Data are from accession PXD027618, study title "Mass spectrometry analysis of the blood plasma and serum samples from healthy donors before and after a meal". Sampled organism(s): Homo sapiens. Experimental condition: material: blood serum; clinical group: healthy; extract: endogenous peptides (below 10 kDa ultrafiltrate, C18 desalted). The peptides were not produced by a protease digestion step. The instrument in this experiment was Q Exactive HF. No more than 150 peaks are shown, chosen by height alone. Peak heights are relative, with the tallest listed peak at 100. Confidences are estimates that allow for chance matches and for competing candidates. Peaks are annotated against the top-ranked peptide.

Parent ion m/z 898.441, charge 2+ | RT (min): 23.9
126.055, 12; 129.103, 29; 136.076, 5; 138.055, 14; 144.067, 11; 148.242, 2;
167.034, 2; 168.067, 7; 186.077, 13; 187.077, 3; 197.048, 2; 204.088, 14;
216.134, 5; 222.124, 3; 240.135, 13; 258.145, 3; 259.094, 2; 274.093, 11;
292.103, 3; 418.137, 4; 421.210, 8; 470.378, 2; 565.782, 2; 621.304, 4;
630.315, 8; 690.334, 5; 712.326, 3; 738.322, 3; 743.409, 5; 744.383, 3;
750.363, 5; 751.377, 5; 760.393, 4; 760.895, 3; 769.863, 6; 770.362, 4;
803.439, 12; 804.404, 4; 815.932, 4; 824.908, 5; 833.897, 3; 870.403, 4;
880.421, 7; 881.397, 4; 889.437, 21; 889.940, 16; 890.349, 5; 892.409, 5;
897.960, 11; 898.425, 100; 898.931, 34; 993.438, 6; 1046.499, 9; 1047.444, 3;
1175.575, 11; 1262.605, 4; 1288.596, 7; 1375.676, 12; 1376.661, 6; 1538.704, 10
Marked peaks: {"690.33": "y5", "803.44": "y6 +I", "1046.50": "y8 +QD", "1175.58": "y9 +E", "1375.68": "y11 +SL", "1538.70": "y12 +Y", "769.86": "y12++", "833.90": "y13++ +K", "258.15": "b2 +EK", "421.21": "b3 +Y", "750.36": "b6 +SLE", "993.44": "b8 +QD", "760.39": "b12++", "824.91": "b13++ +E", "259.09": "y2-H2O", "240.14": "b2-H2O", "751.38": "b12-H2O++", "889.44": "parent-H2O++", "136.08": "imm(Y)", "760.90": "b12++ 13C", "770.36": "y12++ 13C", "889.94": "parent-H2O++ 13C"}
Assignment: EKYSLEQDIREKEE
Certainty: almost certain
Calculated monoisotopic mass: 1794.8636 Da | Bonds covered: 9 of 13 | Taxon: Homo sapiens | Order not shown by the fragments: S4-L5, Q7-D8, R10-K12